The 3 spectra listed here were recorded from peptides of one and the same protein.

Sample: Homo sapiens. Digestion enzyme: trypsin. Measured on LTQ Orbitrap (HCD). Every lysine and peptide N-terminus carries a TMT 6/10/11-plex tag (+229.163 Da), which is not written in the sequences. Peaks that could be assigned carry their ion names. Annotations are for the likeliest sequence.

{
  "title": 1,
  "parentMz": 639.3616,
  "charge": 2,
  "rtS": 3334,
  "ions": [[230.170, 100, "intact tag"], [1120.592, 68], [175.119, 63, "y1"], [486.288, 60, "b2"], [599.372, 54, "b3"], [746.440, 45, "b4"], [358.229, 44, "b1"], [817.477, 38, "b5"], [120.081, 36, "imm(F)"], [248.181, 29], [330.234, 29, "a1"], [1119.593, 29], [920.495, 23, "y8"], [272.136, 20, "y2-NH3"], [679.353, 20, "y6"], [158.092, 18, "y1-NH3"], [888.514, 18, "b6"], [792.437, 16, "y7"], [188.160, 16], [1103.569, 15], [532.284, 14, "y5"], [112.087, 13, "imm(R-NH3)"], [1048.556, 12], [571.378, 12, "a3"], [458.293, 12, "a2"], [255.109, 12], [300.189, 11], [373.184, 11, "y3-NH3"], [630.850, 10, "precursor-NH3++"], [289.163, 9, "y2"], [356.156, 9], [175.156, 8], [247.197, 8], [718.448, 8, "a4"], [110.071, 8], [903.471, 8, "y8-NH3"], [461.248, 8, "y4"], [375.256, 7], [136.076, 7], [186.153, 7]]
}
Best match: QQLFAATNR 0.99

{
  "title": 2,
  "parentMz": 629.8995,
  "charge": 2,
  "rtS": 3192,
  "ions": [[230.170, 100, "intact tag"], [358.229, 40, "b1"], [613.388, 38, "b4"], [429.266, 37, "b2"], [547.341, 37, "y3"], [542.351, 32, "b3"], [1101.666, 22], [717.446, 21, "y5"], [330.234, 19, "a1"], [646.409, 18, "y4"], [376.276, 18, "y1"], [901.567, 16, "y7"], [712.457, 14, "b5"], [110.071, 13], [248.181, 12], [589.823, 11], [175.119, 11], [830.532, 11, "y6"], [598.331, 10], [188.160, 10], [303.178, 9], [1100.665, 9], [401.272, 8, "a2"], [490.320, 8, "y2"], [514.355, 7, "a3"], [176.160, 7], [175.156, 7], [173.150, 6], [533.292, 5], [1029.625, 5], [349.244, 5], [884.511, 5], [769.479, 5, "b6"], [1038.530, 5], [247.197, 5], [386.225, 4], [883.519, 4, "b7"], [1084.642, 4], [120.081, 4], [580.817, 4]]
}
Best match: QALAVGNK 0.99

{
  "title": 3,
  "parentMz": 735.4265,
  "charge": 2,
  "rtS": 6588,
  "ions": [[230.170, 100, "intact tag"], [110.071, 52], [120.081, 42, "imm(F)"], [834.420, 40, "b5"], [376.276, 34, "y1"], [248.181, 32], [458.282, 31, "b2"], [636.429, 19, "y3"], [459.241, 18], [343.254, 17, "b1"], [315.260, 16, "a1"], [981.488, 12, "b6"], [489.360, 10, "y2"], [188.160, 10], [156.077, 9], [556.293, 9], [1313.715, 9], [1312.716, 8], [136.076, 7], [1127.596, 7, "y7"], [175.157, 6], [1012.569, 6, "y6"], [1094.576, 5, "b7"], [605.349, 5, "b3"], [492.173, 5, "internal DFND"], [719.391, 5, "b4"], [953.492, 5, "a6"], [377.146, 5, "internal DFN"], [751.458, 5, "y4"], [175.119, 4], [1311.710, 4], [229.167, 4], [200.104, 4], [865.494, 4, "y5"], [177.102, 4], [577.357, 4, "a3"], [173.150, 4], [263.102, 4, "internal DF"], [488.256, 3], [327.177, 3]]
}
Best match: IDFNDFIK 0.99

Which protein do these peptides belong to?
Outer kinetochore KNL1 complex subunit KNL1 (KNL1, Q8NG31).